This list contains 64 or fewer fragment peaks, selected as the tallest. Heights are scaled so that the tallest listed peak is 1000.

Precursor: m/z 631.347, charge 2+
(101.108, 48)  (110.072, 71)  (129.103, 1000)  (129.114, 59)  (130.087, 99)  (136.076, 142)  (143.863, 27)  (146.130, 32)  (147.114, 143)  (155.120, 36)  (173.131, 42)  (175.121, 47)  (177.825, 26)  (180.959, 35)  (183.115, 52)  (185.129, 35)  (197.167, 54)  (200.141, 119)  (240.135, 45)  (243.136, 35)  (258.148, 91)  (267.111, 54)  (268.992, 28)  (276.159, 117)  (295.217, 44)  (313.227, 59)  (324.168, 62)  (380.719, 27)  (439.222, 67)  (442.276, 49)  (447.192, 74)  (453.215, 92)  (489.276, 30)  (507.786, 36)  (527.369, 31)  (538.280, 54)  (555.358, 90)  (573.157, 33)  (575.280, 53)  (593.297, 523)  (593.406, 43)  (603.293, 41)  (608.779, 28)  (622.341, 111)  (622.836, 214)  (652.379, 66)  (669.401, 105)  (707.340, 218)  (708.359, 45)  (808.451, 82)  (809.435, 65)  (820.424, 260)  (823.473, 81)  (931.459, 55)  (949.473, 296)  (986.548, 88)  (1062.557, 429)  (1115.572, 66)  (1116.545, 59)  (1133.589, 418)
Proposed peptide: KALEINPGYEK 0.99
Monoisotopic mass: 1260.6714 Da
Matched intensity: 80%
Observed mass: 1260.679 Da
Peak identities: 147.114 is y(1) | 276.159 is y(2) | 439.222 is y(3) | 593.297 is y(5) | 707.340 is y(6) | 820.424 is y(7) | 949.473 is y(8) | 1062.557 is y(9) | 1133.589 is y(10) | 200.141 is b(2) | 313.227 is b(3) | 442.276 is b(4) | 555.358 is b(5) | 669.401 is b(6) | 823.473 is b(8) | 986.548 is b(9) | 1115.572 is b(10) | 129.103 is y(1)-H2O | 130.087 is y(1)-NH3 | 258.148 is y(2)-H2O | 575.280 is y(5)-H2O | 931.459 is y(8)-H2O | 183.115 is b(2)-NH3 | 295.217 is b(3)-H2O | 652.379 is b(6)-NH3 | 101.108 is a(1) | 622.341 is prec-H2O^2 | 622.836 is prec-NH3^2 | 185.129 is int AL | 243.136 is int LE | 447.192 is int PGYE | 136.076 is Imm-Y

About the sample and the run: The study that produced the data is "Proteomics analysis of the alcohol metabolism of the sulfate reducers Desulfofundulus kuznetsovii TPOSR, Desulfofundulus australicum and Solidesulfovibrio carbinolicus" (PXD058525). Conditions of this sample: material: cells; genotype: wild type; treatment: electron donor: ethanol; dose: 20 mM; medium: sulfate basal medium with cobalt and vitamin B12; time: mid-exponential phase. Cleaved with trypsin. Measured on Orbitrap Exploris 480 (HCD).